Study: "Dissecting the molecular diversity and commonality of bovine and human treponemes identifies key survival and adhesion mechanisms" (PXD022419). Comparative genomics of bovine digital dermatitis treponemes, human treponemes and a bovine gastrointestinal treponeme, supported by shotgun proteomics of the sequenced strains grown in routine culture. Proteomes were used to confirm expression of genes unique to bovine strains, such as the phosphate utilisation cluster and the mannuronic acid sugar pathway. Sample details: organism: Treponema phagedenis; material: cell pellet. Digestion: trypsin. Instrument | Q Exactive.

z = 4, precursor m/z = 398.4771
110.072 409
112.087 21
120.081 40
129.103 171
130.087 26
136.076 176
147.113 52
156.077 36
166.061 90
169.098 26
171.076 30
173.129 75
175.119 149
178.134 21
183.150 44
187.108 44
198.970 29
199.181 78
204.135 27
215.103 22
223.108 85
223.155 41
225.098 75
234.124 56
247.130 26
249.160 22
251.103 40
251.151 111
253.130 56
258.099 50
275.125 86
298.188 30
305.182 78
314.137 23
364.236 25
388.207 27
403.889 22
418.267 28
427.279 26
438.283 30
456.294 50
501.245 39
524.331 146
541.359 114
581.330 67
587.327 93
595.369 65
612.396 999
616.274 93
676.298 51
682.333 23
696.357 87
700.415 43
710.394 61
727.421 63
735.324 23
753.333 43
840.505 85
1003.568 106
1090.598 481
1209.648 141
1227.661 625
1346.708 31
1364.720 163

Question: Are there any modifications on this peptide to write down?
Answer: No, none to report.

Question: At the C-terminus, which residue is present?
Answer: R (arginine).

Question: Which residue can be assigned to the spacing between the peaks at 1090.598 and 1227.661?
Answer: Delta = 137.063; match: histidine (H) (residue mass 137.059).

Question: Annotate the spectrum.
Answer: 175.119: y1 +R, 541.359: y4 +PLR, 612.396: y5 +A, 727.421: y6 +D, 840.505: y7 +L, 1003.568: y8 +Y, 1090.598: y9 +S, 1227.661: y10 +H, 1364.720: y11 +H, 364.236: b3 +IIH, 251.151: b4++ +H, 427.279: y3-NH3, 524.331: y4-NH3, 595.369: y5-NH3, 298.188: y5-NH3++, 710.394: y6-NH3, 1209.648: y10-H2O, 1346.708: y11-H2O, 199.181: a2, 169.098: internal AP, 223.108: internal SY-CO, 225.098: internal HS, 247.130: internal HH-CO, 251.103: internal SY, 275.125: internal HH, 388.207: internal IHH, 438.283: internal APLR, 501.245: internal HSYL, 110.072: H immonium, 112.087: R-NH3 immonium, 136.076: Y immonium

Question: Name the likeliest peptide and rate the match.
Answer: IIHHSYLDAPLRR
Chance of being right: 99%

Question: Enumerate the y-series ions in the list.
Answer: y1, y4, y5, y6, y7, y8, y9, y10 and y11.

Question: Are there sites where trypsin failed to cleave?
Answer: 1, on the C-terminal side of R12.

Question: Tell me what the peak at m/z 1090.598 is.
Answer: The peak at m/z 1090.598 belongs to y9, i.e. the last 9 residues (SYLDAPLRR), charge 1+.